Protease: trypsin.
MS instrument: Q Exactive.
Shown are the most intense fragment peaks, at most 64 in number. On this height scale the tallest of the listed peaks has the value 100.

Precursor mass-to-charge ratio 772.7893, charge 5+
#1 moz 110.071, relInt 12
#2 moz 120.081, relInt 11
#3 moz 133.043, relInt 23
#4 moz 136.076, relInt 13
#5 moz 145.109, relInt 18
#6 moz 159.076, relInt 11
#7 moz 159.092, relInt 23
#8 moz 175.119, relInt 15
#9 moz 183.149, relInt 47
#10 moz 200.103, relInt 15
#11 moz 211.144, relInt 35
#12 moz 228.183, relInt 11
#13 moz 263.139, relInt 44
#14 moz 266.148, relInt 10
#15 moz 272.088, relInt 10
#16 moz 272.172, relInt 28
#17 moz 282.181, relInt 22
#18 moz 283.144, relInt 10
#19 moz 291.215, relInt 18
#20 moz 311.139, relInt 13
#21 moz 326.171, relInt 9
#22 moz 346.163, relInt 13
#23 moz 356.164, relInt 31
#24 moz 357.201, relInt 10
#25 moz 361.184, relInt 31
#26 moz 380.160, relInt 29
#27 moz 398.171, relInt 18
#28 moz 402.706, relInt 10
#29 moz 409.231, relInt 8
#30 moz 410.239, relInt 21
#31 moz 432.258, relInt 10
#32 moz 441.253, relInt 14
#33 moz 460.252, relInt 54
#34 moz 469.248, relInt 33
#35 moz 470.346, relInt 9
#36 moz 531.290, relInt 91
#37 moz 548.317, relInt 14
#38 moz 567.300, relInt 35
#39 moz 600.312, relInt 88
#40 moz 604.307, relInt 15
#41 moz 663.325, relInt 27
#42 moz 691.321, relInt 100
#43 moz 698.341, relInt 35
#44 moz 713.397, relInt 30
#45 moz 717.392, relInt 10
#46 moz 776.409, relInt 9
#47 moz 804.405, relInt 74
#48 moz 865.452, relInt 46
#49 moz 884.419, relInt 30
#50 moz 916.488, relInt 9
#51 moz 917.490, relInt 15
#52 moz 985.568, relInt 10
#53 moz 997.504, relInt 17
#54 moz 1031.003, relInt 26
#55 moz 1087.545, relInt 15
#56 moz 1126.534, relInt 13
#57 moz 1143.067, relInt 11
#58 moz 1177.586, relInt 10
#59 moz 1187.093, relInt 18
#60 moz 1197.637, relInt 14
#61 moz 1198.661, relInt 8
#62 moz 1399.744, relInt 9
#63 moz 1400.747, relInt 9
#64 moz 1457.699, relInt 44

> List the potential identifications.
{"[iTRAQ4plex]-SEVAC[Carbamidomethyl]LLASSDPLAQISEDK[iTRAQ4plex]PYAELWMGTHPR": 0.99}

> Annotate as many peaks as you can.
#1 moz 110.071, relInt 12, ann H immonium
#2 moz 120.081, relInt 11, ann ?
#3 moz 133.043, relInt 23, ann C(cam) immonium
#4 moz 136.076, relInt 13, ann Y immonium
#5 moz 145.109, relInt 18, ann cleaved tag
#6 moz 159.076, relInt 11, ann int(AS)
#7 moz 159.092, relInt 23, ann W immonium
#8 moz 175.119, relInt 15, ann y1
#9 moz 183.149, relInt 47, ann int(PL-CO)
#10 moz 200.103, relInt 15, ann int(AQ)
#11 moz 211.144, relInt 35, ann int(PL)
#12 moz 228.183, relInt 11, ann ?
#13 moz 263.139, relInt 44, ann ?
#14 moz 266.148, relInt 10, ann ?
#15 moz 272.088, relInt 10, ann ?
#16 moz 272.172, relInt 28, ann y2
#17 moz 282.181, relInt 22, ann int(PLA)
#18 moz 283.144, relInt 10, ann ?
#19 moz 291.215, relInt 18, ann ?
#20 moz 311.139, relInt 13, ann ?
#21 moz 326.171, relInt 9, ann int(DPL)
#22 moz 346.163, relInt 13, ann ?
#23 moz 356.164, relInt 31, ann ?
#24 moz 357.201, relInt 10, ann ?
#25 moz 361.184, relInt 31, ann b2
#26 moz 380.160, relInt 29, ann ?
#27 moz 398.171, relInt 18, ann ?
#28 moz 402.706, relInt 10, ann ?
#29 moz 409.231, relInt 8, ann y3
#30 moz 410.239, relInt 21, ann int(PLAQ)
#31 moz 432.258, relInt 10, ann a3
#32 moz 441.253, relInt 14, ann ?
#33 moz 460.252, relInt 54, ann b3
#34 moz 469.248, relInt 33, ann ?
#35 moz 470.346, relInt 9, ann ?
#36 moz 531.290, relInt 91, ann b4
#37 moz 548.317, relInt 14, ann ?
#38 moz 567.300, relInt 35, ann y5
#39 moz 600.312, relInt 88, ann ?
#40 moz 604.307, relInt 15, ann int(SEDK[iTRAQ4plex])
#41 moz 663.325, relInt 27, ann a5
#42 moz 691.321, relInt 100, ann b5
#43 moz 698.341, relInt 35, ann y6
#44 moz 713.397, relInt 30, ann ?
#45 moz 717.392, relInt 10, ann ?
#46 moz 776.409, relInt 9, ann a6
#47 moz 804.405, relInt 74, ann b6
#48 moz 865.452, relInt 46, ann y13++
#49 moz 884.419, relInt 30, ann y7
#50 moz 916.488, relInt 9, ann ?
#51 moz 917.490, relInt 15, ann b7
#52 moz 985.568, relInt 10, ann ?
#53 moz 997.504, relInt 17, ann y8
#54 moz 1031.003, relInt 26, ann y16++
#55 moz 1087.545, relInt 15, ann y17++
#56 moz 1126.534, relInt 13, ann ?
#57 moz 1143.067, relInt 11, ann y18-NH3++
#58 moz 1177.586, relInt 10, ann ?
#59 moz 1187.093, relInt 18, ann y19++
#60 moz 1197.637, relInt 14, ann ?
#61 moz 1198.661, relInt 8, ann ?
#62 moz 1399.744, relInt 9, ann ?
#63 moz 1400.747, relInt 9, ann ?
#64 moz 1457.699, relInt 44, ann y12

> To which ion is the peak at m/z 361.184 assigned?
What appears at m/z 361.184 is b2, namely the first 2 residues (SE), charge 1+.

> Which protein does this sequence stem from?
Mannose-6-phosphate isomerase (Mpi, Q924M7), residues 25 to 56.

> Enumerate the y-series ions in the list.
y1, y2, y3, y5, y6, y7, y8, y12, y13, y16, y17 and y19.

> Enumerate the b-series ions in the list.
b2, b3, b4, b5, b6 and b7.